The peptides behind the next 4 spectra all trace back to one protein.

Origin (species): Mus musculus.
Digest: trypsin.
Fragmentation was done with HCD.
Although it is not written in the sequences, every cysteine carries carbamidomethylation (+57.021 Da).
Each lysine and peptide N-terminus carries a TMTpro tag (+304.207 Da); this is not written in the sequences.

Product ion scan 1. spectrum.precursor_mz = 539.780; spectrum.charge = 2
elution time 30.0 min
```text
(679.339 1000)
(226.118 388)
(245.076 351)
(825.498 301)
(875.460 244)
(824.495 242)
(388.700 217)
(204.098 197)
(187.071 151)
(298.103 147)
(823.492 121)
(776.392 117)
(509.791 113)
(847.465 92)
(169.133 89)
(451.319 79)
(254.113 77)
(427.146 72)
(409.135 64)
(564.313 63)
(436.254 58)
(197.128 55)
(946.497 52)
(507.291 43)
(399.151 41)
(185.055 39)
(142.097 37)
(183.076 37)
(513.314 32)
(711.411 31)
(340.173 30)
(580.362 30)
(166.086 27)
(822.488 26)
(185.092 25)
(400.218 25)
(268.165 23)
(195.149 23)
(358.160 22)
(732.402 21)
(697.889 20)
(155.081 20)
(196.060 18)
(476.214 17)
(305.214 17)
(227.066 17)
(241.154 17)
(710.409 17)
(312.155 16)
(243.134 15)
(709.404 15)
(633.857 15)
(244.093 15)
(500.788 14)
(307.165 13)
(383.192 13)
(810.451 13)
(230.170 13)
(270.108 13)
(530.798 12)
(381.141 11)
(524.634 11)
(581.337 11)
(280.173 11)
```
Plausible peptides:
  MAGDPVAN [99%]
Labelled peaks: 204.098 y2, 400.218 y4, 436.254 b1, 507.291 b2, 564.313 b3, 679.339 b4, 776.392 b5, 875.460 b6, 946.497 b7, 187.071 y2-NH3, 383.192 y4-NH3, 847.465 a6, 244.093 int AGD, 268.165 int PVA, 270.108 int GDP, 312.155 int DPV, 305.214 whole tag

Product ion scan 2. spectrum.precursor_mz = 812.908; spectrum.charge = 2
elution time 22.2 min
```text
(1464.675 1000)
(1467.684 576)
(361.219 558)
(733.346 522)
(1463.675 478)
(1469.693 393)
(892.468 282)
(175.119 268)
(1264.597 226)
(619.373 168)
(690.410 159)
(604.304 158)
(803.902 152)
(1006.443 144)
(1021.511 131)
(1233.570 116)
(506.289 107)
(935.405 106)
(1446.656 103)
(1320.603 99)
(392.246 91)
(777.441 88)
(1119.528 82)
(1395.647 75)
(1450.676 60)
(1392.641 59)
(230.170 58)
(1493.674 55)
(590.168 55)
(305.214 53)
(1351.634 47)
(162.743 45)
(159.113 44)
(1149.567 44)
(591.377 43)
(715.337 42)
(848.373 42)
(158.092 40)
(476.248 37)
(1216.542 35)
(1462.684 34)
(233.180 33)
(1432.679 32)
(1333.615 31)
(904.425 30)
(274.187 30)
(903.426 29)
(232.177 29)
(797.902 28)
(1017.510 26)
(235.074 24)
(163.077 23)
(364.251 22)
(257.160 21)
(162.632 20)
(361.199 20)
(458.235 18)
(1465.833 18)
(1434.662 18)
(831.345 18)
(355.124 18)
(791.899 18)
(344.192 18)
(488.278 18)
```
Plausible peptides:
  SNLASDEQDSVR [99%]
Labelled peaks: 175.119 y1, 274.187 y2, 361.219 y3, 476.248 y4, 604.304 y5, 733.346 y6, 848.373 y7, 935.405 y8, 1006.443 y9, 1119.528 y10, 1233.570 y11, 392.246 b1, 506.289 b2, 619.373 b3, 690.410 b4, 777.441 b5, 892.468 b6, 1021.511 b7, 1149.567 b8, 1264.597 b9, 1351.634 b10, 158.092 y1-NH3, 257.160 y2-NH3, 344.192 y3-NH3, 458.235 y4-H2O, 715.337 y6-H2O, 831.345 y7-NH3, 1216.542 y11-NH3, 488.278 b2-H2O, 1333.615 b10-H2O, 1432.679 b11-H2O, 364.251 a1, 591.377 a3, 803.902 p-H2O^2, 305.214 whole tag

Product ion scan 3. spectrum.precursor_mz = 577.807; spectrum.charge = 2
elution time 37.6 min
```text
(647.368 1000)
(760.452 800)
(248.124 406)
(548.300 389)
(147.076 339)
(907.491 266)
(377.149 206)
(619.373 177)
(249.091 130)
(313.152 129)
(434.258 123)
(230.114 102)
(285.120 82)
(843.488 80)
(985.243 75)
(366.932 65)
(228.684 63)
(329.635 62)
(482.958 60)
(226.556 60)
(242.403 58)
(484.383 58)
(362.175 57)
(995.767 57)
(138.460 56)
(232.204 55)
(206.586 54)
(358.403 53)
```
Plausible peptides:
  ENVIM(ox)TQ [99%]
Labelled peaks: 147.076 y1, 248.124 y2, 434.258 b1, 548.300 b2, 647.368 b3, 760.452 b4, 907.491 b5, 230.114 y2-H2O, 377.149 y3-H2O, 843.488 b5-CH4SO, 619.373 a3, 249.091 int M(ox)T, 362.175 int IM(ox)T

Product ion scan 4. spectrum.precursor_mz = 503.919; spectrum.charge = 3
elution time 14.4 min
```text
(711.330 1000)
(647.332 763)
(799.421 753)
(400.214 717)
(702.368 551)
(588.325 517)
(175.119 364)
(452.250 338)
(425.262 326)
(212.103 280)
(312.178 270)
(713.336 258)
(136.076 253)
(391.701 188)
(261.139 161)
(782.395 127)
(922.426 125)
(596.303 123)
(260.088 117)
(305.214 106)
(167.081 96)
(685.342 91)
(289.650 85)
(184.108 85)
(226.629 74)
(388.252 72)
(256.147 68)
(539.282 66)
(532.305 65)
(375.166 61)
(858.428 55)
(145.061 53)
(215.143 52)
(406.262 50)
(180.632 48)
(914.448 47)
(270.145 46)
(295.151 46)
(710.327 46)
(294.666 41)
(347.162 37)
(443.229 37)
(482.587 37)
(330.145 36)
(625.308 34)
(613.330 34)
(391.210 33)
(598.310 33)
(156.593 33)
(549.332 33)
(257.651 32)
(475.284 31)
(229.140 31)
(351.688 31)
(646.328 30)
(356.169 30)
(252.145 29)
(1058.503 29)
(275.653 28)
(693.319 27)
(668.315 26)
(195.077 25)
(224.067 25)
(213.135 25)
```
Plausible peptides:
  M(ox)SGDPNYLHR [99%]
Labelled peaks: 175.119 y1, 312.178 y2, 156.593 y2^2, 425.262 y3, 213.135 y3^2, 588.325 y4, 294.666 y4^2, 702.368 y5, 351.688 y5^2, 799.421 y6, 400.214 y6^2, 914.448 y7, 1058.503 y9, 452.250 b1, 539.282 b2, 596.303 b3, 711.330 b4, 922.426 b6, 668.315 b9^2, 295.151 y2-NH3, 685.342 y5-NH3, 782.395 y6-NH3, 391.701 y6-NH3^2, 475.284 b2-CH4SO, 532.305 b3-CH4SO, 647.332 b4-CH4SO, 693.319 b4-H2O, 858.428 b6-CH4SO, 482.587 p-CH4SO^3, 145.061 int SG, 184.108 int PN-CO, 212.103 int PN, 260.088 int SGD, 375.166 int PNY, 625.308 int PNYLH, 136.076 immonium Y, 305.214 whole tag

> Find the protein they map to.
Serine/threonine-protein phosphatase 2A 65 kDa regulatory subunit A alpha isoform (Ppp2r1a, Q76MZ3).

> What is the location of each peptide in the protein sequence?
SNLASDEQDSVR (210-221), ENVIMTQ (319-325), MSGDPNYLHR (489-498), MAGDPVAN (528-535).

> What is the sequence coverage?
Together they cover 37 out of 589 residues (6%).